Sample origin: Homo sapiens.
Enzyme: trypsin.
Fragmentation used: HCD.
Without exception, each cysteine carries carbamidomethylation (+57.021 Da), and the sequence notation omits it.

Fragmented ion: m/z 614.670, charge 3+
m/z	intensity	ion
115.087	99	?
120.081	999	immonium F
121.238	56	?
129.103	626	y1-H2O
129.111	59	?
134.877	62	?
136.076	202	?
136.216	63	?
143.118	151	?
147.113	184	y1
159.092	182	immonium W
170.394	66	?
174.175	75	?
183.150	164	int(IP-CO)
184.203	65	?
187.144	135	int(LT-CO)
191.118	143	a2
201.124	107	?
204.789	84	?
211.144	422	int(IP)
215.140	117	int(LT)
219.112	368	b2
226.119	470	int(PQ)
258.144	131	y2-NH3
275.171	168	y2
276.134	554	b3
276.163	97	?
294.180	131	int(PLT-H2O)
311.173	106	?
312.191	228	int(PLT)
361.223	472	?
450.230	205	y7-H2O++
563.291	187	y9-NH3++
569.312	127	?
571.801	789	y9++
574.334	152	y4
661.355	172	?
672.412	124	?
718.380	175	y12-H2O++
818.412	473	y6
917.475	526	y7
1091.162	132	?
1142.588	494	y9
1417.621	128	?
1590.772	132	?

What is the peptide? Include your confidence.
{"FAGIPLTPQVEDWIQK": 0.90}

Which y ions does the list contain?
y1, y2, y4, y6, y7 and y9.

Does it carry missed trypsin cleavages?
There are none.

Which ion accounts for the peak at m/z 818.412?
The annotation at m/z 818.412 is y6, which stands for the last 6 residues (EDWIQK), charge 1+.

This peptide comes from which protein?
Carbohydrate sulfotransferase 3 (CHST3, Q7LGC8), residues 388 to 403.